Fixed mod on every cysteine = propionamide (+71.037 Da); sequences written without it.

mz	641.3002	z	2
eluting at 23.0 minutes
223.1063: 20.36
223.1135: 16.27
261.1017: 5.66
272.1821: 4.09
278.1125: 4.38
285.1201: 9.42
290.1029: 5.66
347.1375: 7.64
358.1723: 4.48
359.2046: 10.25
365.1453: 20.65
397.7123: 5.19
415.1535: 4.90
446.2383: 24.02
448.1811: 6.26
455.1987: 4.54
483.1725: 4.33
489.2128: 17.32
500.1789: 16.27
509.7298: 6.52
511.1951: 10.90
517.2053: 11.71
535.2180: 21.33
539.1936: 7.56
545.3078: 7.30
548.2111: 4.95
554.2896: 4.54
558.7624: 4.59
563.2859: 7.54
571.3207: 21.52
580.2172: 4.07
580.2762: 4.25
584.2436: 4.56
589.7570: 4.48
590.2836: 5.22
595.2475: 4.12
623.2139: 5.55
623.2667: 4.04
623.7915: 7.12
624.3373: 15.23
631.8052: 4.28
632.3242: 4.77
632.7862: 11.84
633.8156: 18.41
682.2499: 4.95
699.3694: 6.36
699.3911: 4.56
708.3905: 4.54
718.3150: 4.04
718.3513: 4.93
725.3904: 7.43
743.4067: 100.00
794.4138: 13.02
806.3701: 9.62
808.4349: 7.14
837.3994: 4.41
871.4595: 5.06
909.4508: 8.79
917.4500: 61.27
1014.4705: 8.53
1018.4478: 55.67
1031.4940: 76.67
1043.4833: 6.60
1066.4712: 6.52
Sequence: SYNCTPVSSPR, high, 99%
Modifications: only the fixed ones; Molecular formula: C53H84N16O19S; Theoretical neutral mass: 1280.5819 Da; Precursor error: +3.0 ppm; Protein match: Regulatory-associated protein of mTOR (RPTOR, Q8N122); Protein positions: 359-369; Organism: Homo sapiens; Measured neutral mass: 1280.586 Da
Explained peaks: 223.1063 = a2 | 278.1125 = int(YN) | 347.1375 = b3-H2O | 359.2046 = y3 | 365.1453 = b3 | 446.2383 = y4 | 511.1951 = a4 | 539.1936 = b4 | 545.3078 = y5 | 623.2139 = b5-NH3 | 624.3373 = y6-H2O | 632.7862 = prec-NH3++ | 725.3904 = y7-H2O | 743.4067 = y7 | 917.4500 = y8 | 1014.4705 = y9-NH3 | 1031.4940 = y9

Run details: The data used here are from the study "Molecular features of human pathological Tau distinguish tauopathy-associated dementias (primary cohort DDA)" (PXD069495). The biological material was derived from Homo sapiens. Recorded for this sample: material: cerebral cortex; clinical group: chronic traumatic encephalopathy; extract: sarkosyl-insoluble fraction. Proteolysis: trypsin. Data acquired on timsTOF Pro.